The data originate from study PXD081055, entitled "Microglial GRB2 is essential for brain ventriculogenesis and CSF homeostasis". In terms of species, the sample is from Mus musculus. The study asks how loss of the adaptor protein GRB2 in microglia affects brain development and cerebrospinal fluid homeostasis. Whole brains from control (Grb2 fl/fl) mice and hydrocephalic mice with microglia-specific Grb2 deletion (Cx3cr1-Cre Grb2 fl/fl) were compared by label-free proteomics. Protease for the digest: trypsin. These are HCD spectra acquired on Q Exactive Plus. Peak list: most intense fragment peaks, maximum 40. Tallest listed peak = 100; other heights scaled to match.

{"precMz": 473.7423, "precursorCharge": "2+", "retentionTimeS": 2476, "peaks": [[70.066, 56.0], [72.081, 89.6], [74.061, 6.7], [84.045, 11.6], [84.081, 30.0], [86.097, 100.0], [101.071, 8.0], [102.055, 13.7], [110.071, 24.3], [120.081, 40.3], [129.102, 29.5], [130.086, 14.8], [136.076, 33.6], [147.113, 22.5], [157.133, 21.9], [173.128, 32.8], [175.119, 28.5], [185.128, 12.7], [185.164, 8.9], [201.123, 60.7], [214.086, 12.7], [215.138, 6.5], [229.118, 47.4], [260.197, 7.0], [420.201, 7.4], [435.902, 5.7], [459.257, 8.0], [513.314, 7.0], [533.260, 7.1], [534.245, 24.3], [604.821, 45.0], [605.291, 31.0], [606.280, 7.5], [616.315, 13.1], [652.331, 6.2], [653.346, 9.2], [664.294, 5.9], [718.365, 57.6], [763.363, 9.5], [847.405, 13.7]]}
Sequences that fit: {"VELANMNR": 0.99}
Modified residues: none
Formula: C38H67N13O13S
Monoisotopic mass: 945.4702 Da
Share of listed intensity explained: 50%
Backbone bonds with an ion: 5 of 7
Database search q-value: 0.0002
Protein match: Ubiquitin-like modifier-activating enzyme 5 (Uba5, Q8VE47)
Residues: 106-113
Labelled peaks: 72.08 imm V, 84.05 imm E-H2O, 86.10 imm L/I, 102.06 imm E, 157.13 int(LA-CO), 175.12 y1, 185.13 int(LA), 201.12 a2, 229.12 b2, 420.20 y3, 534.25 y4, 718.37 y6, 847.41 y7